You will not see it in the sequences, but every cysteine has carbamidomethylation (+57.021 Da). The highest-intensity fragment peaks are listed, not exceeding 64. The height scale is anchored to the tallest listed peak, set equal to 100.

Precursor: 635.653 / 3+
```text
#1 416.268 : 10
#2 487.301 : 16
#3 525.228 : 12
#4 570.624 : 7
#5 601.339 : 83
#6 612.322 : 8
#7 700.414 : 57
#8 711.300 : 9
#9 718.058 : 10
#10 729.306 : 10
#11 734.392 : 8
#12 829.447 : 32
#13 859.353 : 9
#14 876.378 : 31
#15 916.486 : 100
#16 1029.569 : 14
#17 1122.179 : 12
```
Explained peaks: 916.486 [y8+] | 601.339 [y5+] | 700.414 [y6+] | 829.447 [y7+] | 876.378 [b8+] | 487.301 [y4+] | 1029.569 [y9+] | 525.228 [b5-H2O+] | 729.306 [b7+] | 416.268 [y3+] | 711.300 [b7-H2O+] | 859.353 [b8-NH3+]
Proposed peptides: {"EGQLDEGFLSEVNAQLR": "99%"}
Modified residues: none
Formula: C81H129N23O30
Monoisotopic mass: 1903.9276 Da
Bonds covered: 8 of 16
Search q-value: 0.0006
Measured neutral mass: 1903.937 Da
Order not shown by the fragments: E1-G7, Q15-R17

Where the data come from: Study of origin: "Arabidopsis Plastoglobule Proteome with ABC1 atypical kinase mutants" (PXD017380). Source species: Arabidopsis thaliana. Conditions of this sample: strain: Col-0; time: 2.5 weeks growth; medium: soil, 16 hour photoperiod. The protease here was trypsin. Instrument = Q Exactive.